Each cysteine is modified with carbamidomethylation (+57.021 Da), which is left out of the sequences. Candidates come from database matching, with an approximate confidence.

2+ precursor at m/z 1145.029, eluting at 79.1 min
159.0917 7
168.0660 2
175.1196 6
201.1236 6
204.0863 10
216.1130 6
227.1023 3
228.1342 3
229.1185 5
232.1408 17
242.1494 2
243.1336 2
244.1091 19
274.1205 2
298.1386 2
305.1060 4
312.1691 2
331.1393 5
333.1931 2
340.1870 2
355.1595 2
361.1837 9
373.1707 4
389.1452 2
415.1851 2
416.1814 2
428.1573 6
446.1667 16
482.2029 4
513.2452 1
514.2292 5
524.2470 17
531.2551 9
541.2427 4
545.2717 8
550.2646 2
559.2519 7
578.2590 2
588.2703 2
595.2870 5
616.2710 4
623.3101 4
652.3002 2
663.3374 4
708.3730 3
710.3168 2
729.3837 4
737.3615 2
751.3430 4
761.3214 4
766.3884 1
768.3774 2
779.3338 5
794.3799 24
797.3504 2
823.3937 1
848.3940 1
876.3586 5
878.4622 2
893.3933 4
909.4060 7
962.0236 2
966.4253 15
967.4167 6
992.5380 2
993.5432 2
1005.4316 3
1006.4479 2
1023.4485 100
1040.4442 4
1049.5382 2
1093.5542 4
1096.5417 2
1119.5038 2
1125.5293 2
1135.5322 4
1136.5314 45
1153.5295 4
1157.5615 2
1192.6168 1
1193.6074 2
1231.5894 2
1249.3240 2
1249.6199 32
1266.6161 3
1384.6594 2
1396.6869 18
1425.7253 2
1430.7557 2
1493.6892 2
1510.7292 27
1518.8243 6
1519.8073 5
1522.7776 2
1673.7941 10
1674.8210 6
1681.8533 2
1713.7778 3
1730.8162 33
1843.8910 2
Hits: {"GWSDIGYNFLIGGDGNVYEGR": 0.99}
Modified residues: none
Calculated mass: 2288.0498 Da
Matched intensity: 78%
Bond coverage: 19 of 20
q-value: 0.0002
Residues whose order the peaks leave open: G1-W2
Identified fragments: 159.0917 is imm(W), 175.1196 is y1+, 201.1236 is internal DI-CO, 216.1130 is a2+, 228.1342 is internal IGG, 229.1185 is internal DI, 232.1408 is y2+, 244.1091 is b2+, 274.1205 is internal WS, 331.1393 is b3+, 361.1837 is y3+, 373.1707 is internal SDIG, 389.1452 is internal WSD, 428.1573 is b4-H2O+, 446.1667 is b4+, 482.2029 is internal GYNF, 524.2470 is y4+, 531.2551 is a5+, 541.2427 is b5-H2O+, 559.2519 is b5+, 616.2710 is b6+, 623.3101 is y5+, 737.3615 is y6+, 751.3430 is a7+, 761.3214 is b7-H2O+, 779.3338 is b7+, 794.3799 is y7+, 876.3586 is b8-NH3+, 909.4060 is y8+, 966.4253 is y9+, 1005.4316 is y10-H2O+, 1023.4485 is y10+, 1040.4442 is b9+, 1119.5038 is y11-NH3+, 1125.5293 is a10+, 1135.5322 is b10-H2O+, 1136.5314 is y11+, 1153.5295 is b10+, 1249.6199 is y12+, 1266.6161 is b11+, 1396.6869 is y13+, 1493.6892 is y14-NH3+, 1510.7292 is y14+, 1673.7941 is y15+, 1713.7778 is y16-NH3+, 1730.8162 is y16+, 1843.8910 is y17+

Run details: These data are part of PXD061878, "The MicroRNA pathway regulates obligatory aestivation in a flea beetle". Sample species: Psylliodes chrysocephalus. Sample conditions: material: whole body, adult females (pool of 4). The peptides come from proteins digested with trypsin. The instrument in this experiment was Q Exactive; ions were fragmented by HCD.